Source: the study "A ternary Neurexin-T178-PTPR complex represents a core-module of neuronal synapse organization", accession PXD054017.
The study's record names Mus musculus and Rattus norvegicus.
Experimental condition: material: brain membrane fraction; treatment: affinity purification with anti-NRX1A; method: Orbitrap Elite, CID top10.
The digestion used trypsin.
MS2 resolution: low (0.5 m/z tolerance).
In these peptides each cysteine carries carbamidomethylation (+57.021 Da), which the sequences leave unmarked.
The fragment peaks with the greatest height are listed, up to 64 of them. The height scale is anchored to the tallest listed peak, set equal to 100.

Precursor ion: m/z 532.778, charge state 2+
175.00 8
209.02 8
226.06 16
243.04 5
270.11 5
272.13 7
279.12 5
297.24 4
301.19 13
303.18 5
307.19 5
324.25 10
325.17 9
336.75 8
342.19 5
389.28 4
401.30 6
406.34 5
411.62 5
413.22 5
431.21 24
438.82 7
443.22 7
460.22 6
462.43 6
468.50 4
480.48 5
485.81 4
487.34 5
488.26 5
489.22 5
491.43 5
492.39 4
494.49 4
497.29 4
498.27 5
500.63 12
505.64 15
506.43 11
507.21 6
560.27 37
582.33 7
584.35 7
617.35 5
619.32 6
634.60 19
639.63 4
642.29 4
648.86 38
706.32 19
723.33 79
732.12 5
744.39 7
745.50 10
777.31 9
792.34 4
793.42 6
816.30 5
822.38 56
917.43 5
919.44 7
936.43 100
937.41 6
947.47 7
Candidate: KNVYEQQR
Match confidence: confident, 99%
Backbone bonds with an ion: 7 of 7
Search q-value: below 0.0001
Residues whose order the peaks leave open: none
Assignments: 175.00 y1 | 226.06 b2-NH3 | 243.04 b2 | 303.18 y2 | 324.25 b3-H2O | 342.19 b3 | 413.22 y3-H2O | 431.21 y3 | 487.34 b4-H2O | 488.26 b4-NH3 | 560.27 y4 | 617.35 b5-NH3 | 706.32 y5-NH3 | 723.33 y5 | 744.39 b6-H2O | 822.38 y6 | 919.44 y7-NH3 | 936.43 y7 | 937.41 y7 13C